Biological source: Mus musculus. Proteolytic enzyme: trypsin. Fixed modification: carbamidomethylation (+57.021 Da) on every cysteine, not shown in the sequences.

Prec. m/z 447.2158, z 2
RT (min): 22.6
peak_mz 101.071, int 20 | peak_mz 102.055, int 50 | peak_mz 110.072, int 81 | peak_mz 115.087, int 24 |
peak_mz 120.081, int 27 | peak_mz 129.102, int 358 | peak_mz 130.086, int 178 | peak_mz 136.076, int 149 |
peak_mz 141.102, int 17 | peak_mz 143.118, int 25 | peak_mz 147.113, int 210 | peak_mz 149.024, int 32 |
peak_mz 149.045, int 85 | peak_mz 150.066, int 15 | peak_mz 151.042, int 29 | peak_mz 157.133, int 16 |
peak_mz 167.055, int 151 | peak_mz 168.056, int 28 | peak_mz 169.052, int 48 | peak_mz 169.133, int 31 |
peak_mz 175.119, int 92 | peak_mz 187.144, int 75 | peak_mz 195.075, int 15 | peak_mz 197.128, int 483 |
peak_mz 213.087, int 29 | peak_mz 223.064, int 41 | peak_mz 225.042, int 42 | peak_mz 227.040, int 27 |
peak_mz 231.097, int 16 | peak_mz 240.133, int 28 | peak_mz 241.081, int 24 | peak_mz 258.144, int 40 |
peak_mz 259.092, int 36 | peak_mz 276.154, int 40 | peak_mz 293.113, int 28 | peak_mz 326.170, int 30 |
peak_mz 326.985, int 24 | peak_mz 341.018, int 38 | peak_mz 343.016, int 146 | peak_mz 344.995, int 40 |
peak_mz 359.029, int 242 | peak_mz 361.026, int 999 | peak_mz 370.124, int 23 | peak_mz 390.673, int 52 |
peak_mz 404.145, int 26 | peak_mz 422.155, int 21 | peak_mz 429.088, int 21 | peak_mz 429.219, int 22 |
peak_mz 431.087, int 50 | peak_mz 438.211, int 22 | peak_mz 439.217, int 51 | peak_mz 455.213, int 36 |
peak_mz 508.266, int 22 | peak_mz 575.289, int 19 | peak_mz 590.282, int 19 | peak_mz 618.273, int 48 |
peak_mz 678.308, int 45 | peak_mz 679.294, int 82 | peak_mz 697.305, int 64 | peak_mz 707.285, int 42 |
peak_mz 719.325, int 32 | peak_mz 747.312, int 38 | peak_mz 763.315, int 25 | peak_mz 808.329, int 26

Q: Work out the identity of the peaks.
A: y1 +K at 147.113 | y2 +E at 276.154 | y3 +Y at 439.217 | b2 +DP at 213.087 | b4 +EL at 455.213 | b5 +Y at 618.273 | b6 +E at 747.312 | y1-18 at 129.102 | y1-17 at 130.086 | y2-18 at 258.144 | b2-18 at 195.075 | a5 at 590.282 | a6 at 719.325 | parent-18^2 at 438.211 | imm E at 102.055 | imm Y at 136.076

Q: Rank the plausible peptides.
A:
#1 DPELYEK [85%]